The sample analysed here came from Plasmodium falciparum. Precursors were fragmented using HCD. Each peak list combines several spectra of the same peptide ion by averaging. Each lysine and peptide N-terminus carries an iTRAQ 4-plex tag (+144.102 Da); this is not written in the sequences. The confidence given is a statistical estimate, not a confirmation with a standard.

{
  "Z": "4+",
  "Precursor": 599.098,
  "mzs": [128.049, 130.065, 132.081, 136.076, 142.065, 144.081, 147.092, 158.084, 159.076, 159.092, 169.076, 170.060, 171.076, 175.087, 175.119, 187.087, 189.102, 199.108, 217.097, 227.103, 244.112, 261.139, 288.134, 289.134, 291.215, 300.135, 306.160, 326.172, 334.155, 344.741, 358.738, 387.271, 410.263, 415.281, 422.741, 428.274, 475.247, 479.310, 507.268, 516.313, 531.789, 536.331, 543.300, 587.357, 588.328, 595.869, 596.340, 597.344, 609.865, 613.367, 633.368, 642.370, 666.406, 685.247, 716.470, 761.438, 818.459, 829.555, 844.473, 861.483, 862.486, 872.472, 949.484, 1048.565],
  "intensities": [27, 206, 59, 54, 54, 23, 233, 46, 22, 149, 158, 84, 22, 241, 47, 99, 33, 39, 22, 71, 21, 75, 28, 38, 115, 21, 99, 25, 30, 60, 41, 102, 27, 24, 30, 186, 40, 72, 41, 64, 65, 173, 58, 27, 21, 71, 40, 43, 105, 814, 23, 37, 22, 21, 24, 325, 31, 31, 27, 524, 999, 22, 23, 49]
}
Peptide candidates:
1. KLWLQNFILGSYVDHK [99%]
Elemental formula: C106[13C]9H177N26[15N]3O26
Calculated mass: 2392.3633 Da
Cleavages seen: 11 of 15
Assigned peaks:
m/z 136.076: immonium Y
m/z 159.092: immonium W
m/z 291.215: y1
m/z 358.738: b3 2+
m/z 410.263: y2-H2O
m/z 415.281: b4 2+
m/z 428.274: y2
m/z 475.247: y7 2+
m/z 479.310: b5 2+
m/z 531.789: y8 2+
m/z 536.331: b6 2+
m/z 543.300: y3
m/z 588.328: y9 2+
m/z 609.865: b7 2+
m/z 642.370: y4
m/z 666.406: b8 2+
m/z 716.470: b3
m/z 829.555: b4
m/z 949.484: y7